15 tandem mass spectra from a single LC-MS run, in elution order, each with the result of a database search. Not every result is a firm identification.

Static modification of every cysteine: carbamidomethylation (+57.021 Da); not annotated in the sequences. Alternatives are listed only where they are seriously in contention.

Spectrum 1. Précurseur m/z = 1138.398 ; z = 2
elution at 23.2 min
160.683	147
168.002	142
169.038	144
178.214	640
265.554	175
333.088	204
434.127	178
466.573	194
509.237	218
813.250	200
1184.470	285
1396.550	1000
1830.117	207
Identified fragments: y4 = 509.237 | y11 = 1184.470 | y13 +PD = 1396.550 | b3 +CDG = 333.088
Likeliest peptide: CDGEEECPDGSDESEATCTK (tentative, 60%)

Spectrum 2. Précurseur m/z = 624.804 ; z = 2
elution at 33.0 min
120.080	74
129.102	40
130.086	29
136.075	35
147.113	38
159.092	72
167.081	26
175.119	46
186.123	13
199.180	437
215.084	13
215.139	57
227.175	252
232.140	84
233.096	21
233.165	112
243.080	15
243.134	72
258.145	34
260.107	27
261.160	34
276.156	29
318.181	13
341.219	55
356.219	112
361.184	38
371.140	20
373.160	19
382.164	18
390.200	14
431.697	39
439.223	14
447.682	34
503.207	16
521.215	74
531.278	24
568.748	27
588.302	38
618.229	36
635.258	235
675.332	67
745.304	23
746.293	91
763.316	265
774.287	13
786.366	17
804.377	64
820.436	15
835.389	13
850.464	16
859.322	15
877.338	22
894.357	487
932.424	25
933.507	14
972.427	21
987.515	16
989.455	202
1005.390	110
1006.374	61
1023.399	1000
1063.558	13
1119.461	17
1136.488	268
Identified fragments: y1 +K = 147.113 | y2 +E = 276.156 | y3 +N = 390.200 | y7 = 850.464 | y8 +H = 987.515 | y1-H2O = 129.102 | y1-NH3 = 130.086 | y2-H2O = 258.145 | imm. F = 120.080
Likeliest peptide: TCHSFIINEK (fairly confident, 90%)
Theoretical neutral mass: 1247.5969 Da; Share of listed intensity explained: 6%
Further peaks fit a co-eluting peptide: ILEMQNCEGR [z=2] - y1 = 175.119 | b2 = 227.175 | y2 = 232.140 | b3 = 356.219 | y3 = 361.184 | y4 = 521.215 | y5 = 635.258 | y6 = 763.316 | y7 = 894.357 | y8 = 1023.399 | y9 = 1136.488

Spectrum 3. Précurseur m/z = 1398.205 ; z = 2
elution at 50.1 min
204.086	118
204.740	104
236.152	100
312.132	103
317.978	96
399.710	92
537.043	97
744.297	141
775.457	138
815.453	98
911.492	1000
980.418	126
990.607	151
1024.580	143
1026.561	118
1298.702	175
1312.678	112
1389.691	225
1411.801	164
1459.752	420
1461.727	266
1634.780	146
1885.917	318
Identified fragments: y8 = 911.492 | y9 +L = 1024.580 | y11 +HH = 1298.702 | y12 +L = 1411.801 | y17 2+ = 1026.561 | b7 = 744.297 | b9 +HV = 980.418 | b14 = 1634.780 | p-NH3 2+ = 1389.691
Likeliest peptide: GCGPEKDHVYLQLHHLPPEQLATR (fairly confident, 90%)
Theoretical neutral mass: 2794.3973 Da; Share of listed intensity explained: 50%

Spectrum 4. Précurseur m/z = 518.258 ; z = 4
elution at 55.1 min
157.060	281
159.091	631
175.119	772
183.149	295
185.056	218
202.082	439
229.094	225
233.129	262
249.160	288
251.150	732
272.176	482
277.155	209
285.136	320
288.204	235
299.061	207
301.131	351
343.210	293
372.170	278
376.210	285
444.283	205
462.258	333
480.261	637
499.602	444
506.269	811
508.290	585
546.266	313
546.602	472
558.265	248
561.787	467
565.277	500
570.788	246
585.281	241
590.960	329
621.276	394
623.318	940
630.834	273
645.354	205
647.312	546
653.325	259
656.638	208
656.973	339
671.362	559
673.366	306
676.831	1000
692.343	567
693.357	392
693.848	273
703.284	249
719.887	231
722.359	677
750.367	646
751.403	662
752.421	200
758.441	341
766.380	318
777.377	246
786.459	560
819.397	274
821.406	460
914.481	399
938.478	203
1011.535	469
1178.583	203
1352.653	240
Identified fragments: y1 +R = 175.119 | y4 +NFE = 565.277 | y5 +K = 693.357 | y9 = 1178.583 | y11 2+ +HA = 693.848 | y12 2+ +G = 722.359 | y15 3+ +NNV = 590.960 | b7 = 821.406 | a2 = 272.176 | imm. W = 159.091
Likeliest peptide: LWNNVGHALENEKNFER (confident, 99%)
Theoretical neutral mass: 2069.0079 Da; Share of listed intensity explained: 19%

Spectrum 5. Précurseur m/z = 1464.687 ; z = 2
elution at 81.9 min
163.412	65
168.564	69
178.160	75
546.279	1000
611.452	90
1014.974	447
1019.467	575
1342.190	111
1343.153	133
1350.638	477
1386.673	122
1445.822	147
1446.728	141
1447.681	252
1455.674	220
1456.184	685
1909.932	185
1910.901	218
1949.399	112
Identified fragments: y4 = 546.279 | y8 = 1019.467 | y16 2+ = 1014.974 | y22 2+ = 1350.638 | b16 = 1909.932 | p-H2O 2+ = 1455.674 | p-NH3 2+ = 1456.184
Likeliest peptide: IDSLLENDRQQTHMLDVMQDHFSR (tentative, 60%)

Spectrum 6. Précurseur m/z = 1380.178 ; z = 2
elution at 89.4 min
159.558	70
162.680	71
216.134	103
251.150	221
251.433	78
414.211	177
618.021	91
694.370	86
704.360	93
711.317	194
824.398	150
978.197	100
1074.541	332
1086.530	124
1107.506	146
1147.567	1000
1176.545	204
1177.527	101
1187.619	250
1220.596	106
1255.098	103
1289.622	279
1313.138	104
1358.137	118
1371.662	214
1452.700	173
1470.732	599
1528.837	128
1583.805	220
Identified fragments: y6 = 704.360 | y9 +PLC = 1074.541 | y10 +L = 1187.619 | y13 +PAD = 1470.732 | y14 +I = 1583.805 | b10 = 1176.545 | b11 +I = 1289.622 | b20 2+ = 1147.567 | p-NH3 2+ = 1371.662 | internal-SK = 216.134 | internal-PPQCLD = 711.317
Likeliest peptide: SYSKPPQCLDIPADLPLCHTVGYK (fairly confident, 90%)
Theoretical neutral mass: 2758.3459 Da; Share of listed intensity explained: 62%

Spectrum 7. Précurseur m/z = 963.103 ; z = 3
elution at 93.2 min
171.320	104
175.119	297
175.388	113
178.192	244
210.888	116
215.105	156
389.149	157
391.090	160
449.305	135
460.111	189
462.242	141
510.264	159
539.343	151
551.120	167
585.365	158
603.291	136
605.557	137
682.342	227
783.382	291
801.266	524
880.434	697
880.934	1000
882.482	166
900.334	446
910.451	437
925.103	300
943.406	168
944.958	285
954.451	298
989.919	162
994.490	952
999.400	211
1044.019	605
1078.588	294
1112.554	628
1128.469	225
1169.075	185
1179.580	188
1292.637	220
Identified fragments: y1 +R = 175.119 | y5 = 682.342 | y7 +VE = 910.451 | y15 2+ = 880.434 | y16 2+ +E = 944.958 | y17 2+ +V = 994.490 | y18 2+ +V = 1044.019 | y19 2+ +H = 1112.554 | y20 2+ +L = 1169.075 | b3 +DCD = 391.090 | b4 +C = 551.120 | b6 +LH = 801.266 | b7 +V = 900.334 | b8 +V = 999.400 | internal-DCL = 389.149 | y15 2+ M+1 = 880.934
Likeliest peptide: DCDCLHVVEPMPVRGPDVEAYCLR (fairly confident, 90%)
Theoretical neutral mass: 2886.2921 Da; Share of listed intensity explained: 62%

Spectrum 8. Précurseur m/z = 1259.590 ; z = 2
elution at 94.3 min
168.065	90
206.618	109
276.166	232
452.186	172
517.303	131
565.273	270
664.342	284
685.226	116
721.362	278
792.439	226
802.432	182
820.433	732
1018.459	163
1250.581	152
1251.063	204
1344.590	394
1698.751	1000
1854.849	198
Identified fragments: y2 +TR = 276.166 | y9 = 1018.459 | y13 = 1344.590 | y16 +PWA = 1698.751 | y18 +GV = 1854.849 | b5 = 452.186 | b6 +L = 565.273 | b7 +V = 664.342 | b8 +G = 721.362 | b9 +V = 820.433 | b9-H2O = 802.432 | a9 = 792.439 | p-H2O 2+ = 1250.581 | p-NH3 2+ = 1251.063
Likeliest peptide: EGAHGLVGVPWAPGGDLEGCAPDTR (fairly confident, 90%)
Theoretical neutral mass: 2517.1707 Da; Share of listed intensity explained: 91%

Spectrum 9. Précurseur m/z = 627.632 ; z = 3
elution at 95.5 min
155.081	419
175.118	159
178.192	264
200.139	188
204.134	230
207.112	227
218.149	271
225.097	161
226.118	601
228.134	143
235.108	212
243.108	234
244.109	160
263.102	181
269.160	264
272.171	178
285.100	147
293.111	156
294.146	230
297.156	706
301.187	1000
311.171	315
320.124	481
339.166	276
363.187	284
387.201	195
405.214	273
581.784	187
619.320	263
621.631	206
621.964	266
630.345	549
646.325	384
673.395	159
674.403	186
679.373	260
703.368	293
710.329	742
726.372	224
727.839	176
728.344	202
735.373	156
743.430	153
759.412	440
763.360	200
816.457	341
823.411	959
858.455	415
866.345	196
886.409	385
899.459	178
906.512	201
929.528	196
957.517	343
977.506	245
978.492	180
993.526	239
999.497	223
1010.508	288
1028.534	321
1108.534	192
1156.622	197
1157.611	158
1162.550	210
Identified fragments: y2 +AK = 218.149 | y6 = 726.372 | y7 +C = 886.409 | y8 +L = 999.497 | y9 +Y = 1162.550 | y9 2+ = 581.784 | y11 2+ +YE = 727.839 | y12 2+ +A = 763.360 | b2 +QN = 243.108 | y2-H2O = 200.139 | b2-H2O = 225.097 | b3-NH3 = 339.166 | p-H2O 3+ = 621.631 | p-NH3 3+ = 621.964 | y11 2+ M+1 = 728.344
Likeliest peptide: QNIAYEYLCHLEEAK (confident, 99%)
Theoretical neutral mass: 1879.8774 Da; Share of listed intensity explained: 18%
Further peaks fit a co-eluting peptide: FDGILGM[Oxidation]AYPR [z=2] - y1 = 175.118 | b2 = 263.102 | y2 = 272.171 | b3 = 320.124 | y6 = 710.329 | y7 = 823.411 | y9 = 993.526

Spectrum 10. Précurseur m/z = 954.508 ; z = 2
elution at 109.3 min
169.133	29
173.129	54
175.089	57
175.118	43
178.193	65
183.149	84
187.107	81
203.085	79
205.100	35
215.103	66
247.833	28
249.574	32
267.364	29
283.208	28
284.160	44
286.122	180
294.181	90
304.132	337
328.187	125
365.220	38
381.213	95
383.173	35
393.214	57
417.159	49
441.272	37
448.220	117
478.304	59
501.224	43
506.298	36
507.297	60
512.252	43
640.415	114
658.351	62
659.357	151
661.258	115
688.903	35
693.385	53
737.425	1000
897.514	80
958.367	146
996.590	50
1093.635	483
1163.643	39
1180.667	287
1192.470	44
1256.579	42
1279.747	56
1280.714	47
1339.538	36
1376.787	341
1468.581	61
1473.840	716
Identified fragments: y1 +R = 175.118 | y6 = 640.415 | y9 +GAE = 897.514 | y10 +V = 996.590 | y11 +P = 1093.635 | y12 +S = 1180.667 | y13 +V = 1279.747 | y14 +P = 1376.787 | y14 2+ = 688.903 | y15 +P = 1473.840 | y15 2+ = 737.425 | b2 +AM = 203.085 | b3 +T = 304.132 | y12-NH3 = 1163.643 | b3-H2O = 286.122 | b4-H2O = 417.159 | a2 = 175.089 | internal-VS = 187.107 | internal-PVS = 284.160 | internal-PPV = 294.181 | internal-PPVS = 381.213
Likeliest peptide: AMTMPPVSPVGAEGPVVLR (confident, 99%)
Theoretical neutral mass: 1907.0009 Da; Share of listed intensity explained: 70%

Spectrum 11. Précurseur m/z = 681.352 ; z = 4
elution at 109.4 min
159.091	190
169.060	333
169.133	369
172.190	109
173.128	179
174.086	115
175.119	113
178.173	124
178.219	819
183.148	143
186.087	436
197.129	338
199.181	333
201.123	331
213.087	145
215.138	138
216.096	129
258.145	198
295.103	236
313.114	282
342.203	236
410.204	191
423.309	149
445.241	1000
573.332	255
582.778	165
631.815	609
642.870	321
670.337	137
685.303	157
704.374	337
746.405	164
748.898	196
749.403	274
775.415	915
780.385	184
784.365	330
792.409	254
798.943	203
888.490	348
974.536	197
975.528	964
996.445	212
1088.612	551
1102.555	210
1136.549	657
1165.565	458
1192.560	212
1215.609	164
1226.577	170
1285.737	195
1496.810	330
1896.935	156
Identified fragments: y4 = 445.241 | y5 +K = 573.332 | y6 +M = 704.374 | y7 +A = 775.415 | y8 +I = 888.490 | y9 +S = 975.528 | y10 +I = 1088.612 | y12 2+ +PV = 642.870 | y14 +PD = 1496.810 | y14 2+ = 748.898 | b2 +AN = 186.087 | b12 = 1226.577 | b23 3+ = 792.409 | b2-NH3 = 169.060 | b4-NH3 = 313.114 | internal-VP-CO = 169.133 | internal-LS-CO = 173.128 | internal-VP = 197.129 | internal-LS = 201.123 | internal-PD = 213.087 | internal-SGL = 258.145 | y14 2+ M+1 = 749.403
Likeliest peptide: ANSGLSMESIHVPDPVISIAMKPSNK (fairly confident, 90%)
Theoretical neutral mass: 2721.3830 Da; Share of listed intensity explained: 53%

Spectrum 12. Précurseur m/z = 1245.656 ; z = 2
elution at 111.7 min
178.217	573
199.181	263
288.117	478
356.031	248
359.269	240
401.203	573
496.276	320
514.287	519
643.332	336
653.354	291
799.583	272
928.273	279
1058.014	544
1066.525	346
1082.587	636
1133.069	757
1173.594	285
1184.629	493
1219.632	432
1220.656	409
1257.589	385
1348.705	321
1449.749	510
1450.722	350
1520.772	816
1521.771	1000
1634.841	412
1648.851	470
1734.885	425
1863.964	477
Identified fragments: y3 +LVK = 359.269 | y9 = 1082.587 | y10 +H = 1219.632 | y11 +E = 1348.705 | y12 +T = 1449.749 | y13 +A = 1520.772 | y15 +TL = 1734.885 | y16 +E = 1863.964 | b5 = 514.287 | b19 2+ = 1066.525 | b5-H2O = 496.276 | b19-NH3 2+ = 1058.014 | a2 = 199.181 | internal-SEA = 288.117 | internal-LSEA = 401.203 | y13 M+1 = 1521.771
Likeliest peptide: ILSEALETLATEHHELEQSLVK (fairly confident, 90%)
Theoretical neutral mass: 2489.3013 Da; Share of listed intensity explained: 59%

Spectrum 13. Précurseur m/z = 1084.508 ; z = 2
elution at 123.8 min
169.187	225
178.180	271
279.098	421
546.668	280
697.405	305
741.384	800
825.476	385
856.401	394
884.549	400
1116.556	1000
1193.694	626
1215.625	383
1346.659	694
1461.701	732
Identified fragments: y5 = 741.384 | y6 +D = 856.401 | y8 +FL = 1116.556 | y9 +V = 1215.625 | y10 +M = 1346.659 | y11 +D = 1461.701 | b2 +YD = 279.098
Likeliest peptide: YDVDTLDMVFLDHWKDR (fairly confident, 90%)
Theoretical neutral mass: 2167.0044 Da; Share of listed intensity explained: 64%

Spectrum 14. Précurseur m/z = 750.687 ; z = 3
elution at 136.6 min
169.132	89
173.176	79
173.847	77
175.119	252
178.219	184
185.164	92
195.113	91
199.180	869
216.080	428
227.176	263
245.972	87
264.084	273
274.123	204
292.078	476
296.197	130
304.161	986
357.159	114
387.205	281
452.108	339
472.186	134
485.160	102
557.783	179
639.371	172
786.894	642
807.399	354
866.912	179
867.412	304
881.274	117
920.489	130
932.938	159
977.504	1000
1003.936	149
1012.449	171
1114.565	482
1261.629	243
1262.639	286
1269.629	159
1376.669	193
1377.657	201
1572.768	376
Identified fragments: y1 +R = 175.119 | y2 +E = 304.161 | y6 = 807.399 | y7 +I = 920.489 | y8 +G = 977.504 | y9 +H = 1114.565 | y9 2+ = 557.783 | y10 +F = 1261.629 | y11 +D = 1376.669 | y13 +PV = 1572.768 | y13 2+ = 786.894 | y14 2+ +C = 866.912 | y16 2+ +CM = 1012.449 | b2 +LL = 227.176 | b3 +C = 387.205 | y16-NH3 2+ = 1003.936 | a2 = 199.180 | internal-CM-CO = 264.084 | internal-LC = 274.123 | internal-CM = 292.078 | internal-CPV = 357.159 | internal-CMC = 452.108 | internal-CPVD = 472.186 | y14 2+ M+1 = 867.412 | y10 M+1 = 1262.639
Likeliest peptide: LLCMCPVDFHGIFQLDER (confident, 99%)
Theoretical neutral mass: 2249.0432 Da; Share of listed intensity explained: 80%

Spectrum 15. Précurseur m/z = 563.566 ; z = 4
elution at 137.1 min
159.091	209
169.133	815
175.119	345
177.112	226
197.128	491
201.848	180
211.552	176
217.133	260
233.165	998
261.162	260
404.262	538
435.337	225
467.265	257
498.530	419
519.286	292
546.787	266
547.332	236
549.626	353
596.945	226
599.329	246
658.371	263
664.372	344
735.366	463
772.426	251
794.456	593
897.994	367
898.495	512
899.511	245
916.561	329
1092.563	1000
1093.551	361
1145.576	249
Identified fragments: y3 +TRK = 404.262 | y4 +D = 519.286 | y6 +SE = 735.366 | y9 +PFL = 1092.563 | y9 2+ = 546.787 | y15 2+ = 897.994 | y17 3+ +PV = 664.372 | y17 4+ = 498.530 | b2 +LF = 261.162 | y11-H2O 2+ = 658.371 | y13-NH3 2+ = 772.426 | a2 = 233.165 | internal-PV-CO = 169.133 | internal-PV = 197.128 | y15 2+ M+1 = 898.495
Likeliest peptide: LFPVAYNLIKPFLSEDTRK (fairly confident, 90%)
Theoretical neutral mass: 2250.2412 Da; Share of listed intensity explained: 61%

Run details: Sampled organism(s): Homo sapiens. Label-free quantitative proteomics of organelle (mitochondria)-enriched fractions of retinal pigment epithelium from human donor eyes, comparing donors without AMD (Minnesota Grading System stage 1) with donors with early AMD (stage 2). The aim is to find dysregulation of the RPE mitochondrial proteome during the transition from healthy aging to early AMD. Conditions of this sample: material: retinal pigment epithelium, organelle-enriched fraction; clinical group: early AMD (Minnesota Grading System stage 2). Proteolytic enzyme: trypsin. Instrument for these spectra: Orbitrap Fusion Lumos.